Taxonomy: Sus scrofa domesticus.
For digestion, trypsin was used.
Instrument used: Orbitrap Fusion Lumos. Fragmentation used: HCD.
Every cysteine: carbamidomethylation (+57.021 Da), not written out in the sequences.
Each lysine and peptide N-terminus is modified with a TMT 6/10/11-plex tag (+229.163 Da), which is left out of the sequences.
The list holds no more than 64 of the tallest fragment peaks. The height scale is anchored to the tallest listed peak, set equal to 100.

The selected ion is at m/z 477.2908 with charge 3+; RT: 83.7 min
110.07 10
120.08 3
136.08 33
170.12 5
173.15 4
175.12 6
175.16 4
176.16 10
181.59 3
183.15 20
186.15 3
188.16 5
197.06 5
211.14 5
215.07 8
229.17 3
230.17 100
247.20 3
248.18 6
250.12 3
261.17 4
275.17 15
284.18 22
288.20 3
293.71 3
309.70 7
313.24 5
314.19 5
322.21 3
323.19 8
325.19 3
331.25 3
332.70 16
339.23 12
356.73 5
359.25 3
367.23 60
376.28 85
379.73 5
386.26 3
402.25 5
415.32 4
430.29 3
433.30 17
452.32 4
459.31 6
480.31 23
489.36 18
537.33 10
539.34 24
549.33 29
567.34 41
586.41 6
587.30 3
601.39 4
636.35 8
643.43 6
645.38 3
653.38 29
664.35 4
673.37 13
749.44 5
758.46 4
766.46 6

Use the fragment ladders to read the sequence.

The precursor at m/z 477.2908, charge 3+, has a neutral mass of 1428.851 Da.

y fragments, read from the C-terminus, starting with one water and one proton (19.018):
y1 376.28: +357.26 = K(+229.16)
y2 539.34: +163.06 = Y
y3 653.38: +114.04 = N
y4 766.46: +113.08 = L/I
Whole peptide (MH+) minus the last y ion: 663.40 = unidentified residues

b series, read from the N-terminus, beginning at a proton (1.007):
b1 367.23: +366.22 = H with the terminal +229.16
b2 480.31: +113.08 = L/I
b3 567.34: +87.03 = S

From b 567.34, y 766.46 and the neutral mass: 97.07 = P

The matched sequence, HLSPLNYK, has a theoretical mass of 1428.849 Da. These steps cannot tell L from I.

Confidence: 99%
Ions assigned: 110.07 -> immonium H, 136.08 -> immonium Y, 183.15 -> int(PL-CO), 211.14 -> int(PL), 230.17 -> cleaved tag, 275.17 -> b3-H2O++, 284.18 -> b3++, 325.19 -> int(PLN), 332.70 -> b4++, 339.23 -> a1+, 359.25 -> y1-NH3+, 367.23 -> b1+, 376.28 -> y1+, 452.32 -> a2+, 480.31 -> b2+, 539.34 -> y2+, 549.33 -> b3-H2O+, 567.34 -> b3+, 636.35 -> y3-NH3+, 653.38 -> y3+, 749.44 -> y4-NH3+, 766.46 -> y4+